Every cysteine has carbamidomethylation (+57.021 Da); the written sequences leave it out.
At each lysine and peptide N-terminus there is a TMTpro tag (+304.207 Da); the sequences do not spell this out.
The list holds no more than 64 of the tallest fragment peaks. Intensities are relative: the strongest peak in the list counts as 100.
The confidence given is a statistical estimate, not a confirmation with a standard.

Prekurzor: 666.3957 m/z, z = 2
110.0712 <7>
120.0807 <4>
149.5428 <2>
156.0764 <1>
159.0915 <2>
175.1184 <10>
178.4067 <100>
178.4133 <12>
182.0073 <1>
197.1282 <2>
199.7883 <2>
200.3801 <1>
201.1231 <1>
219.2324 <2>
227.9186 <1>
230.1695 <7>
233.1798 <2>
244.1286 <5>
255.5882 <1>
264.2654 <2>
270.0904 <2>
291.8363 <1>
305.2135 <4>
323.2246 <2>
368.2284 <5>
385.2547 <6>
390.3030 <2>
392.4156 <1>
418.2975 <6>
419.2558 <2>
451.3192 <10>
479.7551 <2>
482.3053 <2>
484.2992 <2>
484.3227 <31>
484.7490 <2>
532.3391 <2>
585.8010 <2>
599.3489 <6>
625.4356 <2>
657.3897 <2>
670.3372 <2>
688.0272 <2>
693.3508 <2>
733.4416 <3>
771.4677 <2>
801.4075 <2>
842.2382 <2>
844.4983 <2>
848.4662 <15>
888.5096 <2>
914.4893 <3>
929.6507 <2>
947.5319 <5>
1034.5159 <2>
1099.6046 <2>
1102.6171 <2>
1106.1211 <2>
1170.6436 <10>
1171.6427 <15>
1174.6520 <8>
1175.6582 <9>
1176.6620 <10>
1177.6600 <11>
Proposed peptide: ILSDDVPIR
Probability: 99%
Next best: nothing close
Precursor error: -0.9 ppm; Intensity explained: 27%; Cleavages seen: 6 of 8; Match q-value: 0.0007; Protein: UV excision repair protein RAD23 homolog A (RAD23A, P54725); Residues: 54-62; Precursor neutral mass: 1330.777 Da
Annotation:
| m/z | ion |
|---|---|
| 175.1184 | y1 |
| 305.2135 | tag ion |
| 368.2284 | y3-NH3 |
| 385.2547 | y3 |
| 390.3030 | a1 |
| 418.2975 | b1 |
| 484.3227 | y4 |
| 599.3489 | y5 |
| 657.3897 | prec-H2O²⁺ |
| 733.4416 | b4 |
| 801.4075 | y7 |
| 848.4662 | b5 |
| 914.4893 | y8 |
| 947.5319 | b6 |

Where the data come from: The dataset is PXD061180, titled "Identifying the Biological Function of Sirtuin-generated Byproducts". Sample from Homo sapiens. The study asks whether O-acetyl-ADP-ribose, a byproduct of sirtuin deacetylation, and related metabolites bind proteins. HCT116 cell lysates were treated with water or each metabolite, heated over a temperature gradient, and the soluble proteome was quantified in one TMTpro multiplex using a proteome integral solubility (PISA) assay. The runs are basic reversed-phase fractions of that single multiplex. Sample conditions: strain: HCT116; material: cell lysate; extract: soluble fraction after 48-58 °C heat gradient; multiplexed treatments: water control, O-acetyl-ADP-ribose, ADP-ribose, nicotinamide, NAD, AMP (1 mM each). Digestion: trypsin. Data were collected with HCD fragmentation on Orbitrap Fusion Lumos.